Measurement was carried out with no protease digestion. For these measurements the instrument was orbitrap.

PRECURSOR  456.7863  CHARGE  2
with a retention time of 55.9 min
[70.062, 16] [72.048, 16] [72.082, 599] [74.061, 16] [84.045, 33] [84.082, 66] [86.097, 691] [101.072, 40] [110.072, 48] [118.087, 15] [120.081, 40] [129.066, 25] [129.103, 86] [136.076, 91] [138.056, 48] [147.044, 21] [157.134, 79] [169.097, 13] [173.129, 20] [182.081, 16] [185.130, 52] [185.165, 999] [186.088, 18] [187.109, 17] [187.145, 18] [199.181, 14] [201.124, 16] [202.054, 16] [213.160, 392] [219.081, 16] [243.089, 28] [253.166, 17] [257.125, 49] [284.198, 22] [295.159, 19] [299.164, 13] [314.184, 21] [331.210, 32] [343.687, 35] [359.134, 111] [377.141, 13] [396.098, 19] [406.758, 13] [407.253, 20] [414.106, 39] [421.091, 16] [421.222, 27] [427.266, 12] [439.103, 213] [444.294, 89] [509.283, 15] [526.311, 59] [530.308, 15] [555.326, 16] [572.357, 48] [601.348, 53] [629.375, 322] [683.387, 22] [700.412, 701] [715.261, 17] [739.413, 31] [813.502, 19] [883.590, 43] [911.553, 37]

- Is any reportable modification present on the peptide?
  No reportable modification.

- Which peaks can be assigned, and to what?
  {"118.087": "y1", "331.210": "y3", "444.294": "y4", "572.357": "y5", "629.375": "y6", "700.412": "y7", "813.502": "y8", "407.253": "y8^2", "213.160": "b2", "284.198": "b3", "314.184": "y3-NH3", "427.266": "y4-NH3", "555.326": "y5-NH3", "683.387": "y7-NH3", "185.165": "a2", "129.066": "int(AG)", "157.134": "int(LA-CO)", "185.130": "int(LA)", "186.088": "int(GQ)", "257.125": "int(AGQ)", "72.082": "immonium V", "84.045": "immonium Q-NH3", "86.097": "immonium L/I", "101.072": "immonium Q"}

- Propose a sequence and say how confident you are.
  VLAGQLRGV, firm

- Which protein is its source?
  Nicotinate phosphoribosyltransferase (NAPRT, Q6XQN6), residues 197 to 205.

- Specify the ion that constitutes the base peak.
  The identity of the m/z 185.165 peak is a2: the first 2 residues (VL), charge 1+, minus CO.

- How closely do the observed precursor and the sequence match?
  m/z calculated: 456.7849. Resulting error: +3.1 ppm.

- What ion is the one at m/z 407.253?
  Assignment for m/z 407.253: y8^2, i.e. the last 8 residues (LAGQLRGV), charge 2+.